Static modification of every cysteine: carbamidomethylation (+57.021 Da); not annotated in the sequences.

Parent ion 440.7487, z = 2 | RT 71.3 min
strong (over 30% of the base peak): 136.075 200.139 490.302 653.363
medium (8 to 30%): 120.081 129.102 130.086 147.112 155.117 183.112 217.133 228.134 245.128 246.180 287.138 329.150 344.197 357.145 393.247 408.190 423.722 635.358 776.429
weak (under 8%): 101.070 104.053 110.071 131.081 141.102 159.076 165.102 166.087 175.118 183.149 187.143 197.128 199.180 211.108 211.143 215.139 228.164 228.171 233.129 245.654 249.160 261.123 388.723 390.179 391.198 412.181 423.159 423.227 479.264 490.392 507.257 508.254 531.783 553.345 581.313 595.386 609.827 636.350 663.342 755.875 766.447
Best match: NLYPFVK [almost certain, 99%]
Molecular formula: C44H65N9O10 | Calculated mass: 879.4854 Da | Mass error: -2.9 ppm | Explained intensity: 68% | Backbone bonds with an ion: 6 of 6 | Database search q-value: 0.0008 | From protein: Bifunctional purine biosynthesis protein ATIC (Atic, G3I1V4) | Protein positions: 102-108 | Taxon: Cricetulus griseus | Observed mass: 879.483 Da | Cleavage: one end was not made by the enzyme | Order not fixed by the main ion series: none
Peak identities: immonium F (120.081), y1-H2O (129.102), y1-NH3 (130.086), immonium Y (136.075), y1 (147.112), a2 (200.139), b2-NH3 (211.108), int(PF-CO) (217.133), b2 (228.134), y2-H2O (228.171), int(YP-CO) (233.129), int(PF) (245.128), y4++ (245.654), y2 (246.180), int(YP) (261.123), int(PFV) (344.197), b3 (391.198), y3 (393.247), int(YPF) (408.190), y4 (490.302), int(YPFV) (507.257), y5 (653.363), y6 (766.447)

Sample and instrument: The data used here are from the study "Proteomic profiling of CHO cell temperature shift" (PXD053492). Organism: Cricetulus griseus. Conditions of this sample: strain: CHO-K1 (monoclonal antibody producing); material: cells; medium: SFM-II; treatment: temperature shift to 31 °C. Enzyme used for proteolysis: trypsin. The peptide ions were fragmented by HCD; the mass spectrometer was Orbitrap Eclipse.